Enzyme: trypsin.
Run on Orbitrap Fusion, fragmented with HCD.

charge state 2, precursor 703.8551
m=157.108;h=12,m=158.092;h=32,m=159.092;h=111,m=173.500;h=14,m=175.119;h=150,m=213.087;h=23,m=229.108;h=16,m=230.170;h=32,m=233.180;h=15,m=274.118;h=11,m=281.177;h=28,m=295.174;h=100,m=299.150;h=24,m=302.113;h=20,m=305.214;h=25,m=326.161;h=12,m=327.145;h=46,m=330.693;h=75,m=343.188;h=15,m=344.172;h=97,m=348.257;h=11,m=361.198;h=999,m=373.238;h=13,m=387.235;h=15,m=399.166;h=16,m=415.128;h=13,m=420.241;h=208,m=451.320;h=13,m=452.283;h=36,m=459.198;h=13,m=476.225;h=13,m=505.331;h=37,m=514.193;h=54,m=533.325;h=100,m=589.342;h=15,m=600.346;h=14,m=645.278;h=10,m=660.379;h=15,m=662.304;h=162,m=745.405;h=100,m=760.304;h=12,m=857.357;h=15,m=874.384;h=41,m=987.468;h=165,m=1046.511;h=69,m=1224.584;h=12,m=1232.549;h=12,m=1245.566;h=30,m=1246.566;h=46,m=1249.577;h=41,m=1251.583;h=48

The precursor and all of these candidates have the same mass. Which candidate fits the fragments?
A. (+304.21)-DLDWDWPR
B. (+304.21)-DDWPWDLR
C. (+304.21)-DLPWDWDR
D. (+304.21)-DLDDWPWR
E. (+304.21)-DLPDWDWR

Answer: E

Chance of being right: 99%
Annotation: 175.119 = y1 | 361.198 = y2 | 476.225 = y3 | 662.304 = y4 | 874.384 = y6 | 987.468 = y7 | 420.241 = b1 | 533.325 = b2 | 745.405 = b4 | 1046.511 = b6 | 157.108 = y1-H2O | 158.092 = y1-NH3 | 343.188 = y2-H2O | 344.172 = y2-NH3 | 459.198 = y3-NH3 | 645.278 = y4-NH3 | 760.304 = y5-NH3 | 857.357 = y6-NH3 | 505.331 = a2 | 213.087 = internal PD | 274.118 = internal DW-CO | 302.113 = internal DW | 399.166 = internal PDW | 514.193 = internal PDWD | 159.092 = imm(W) | 305.214 = intact tag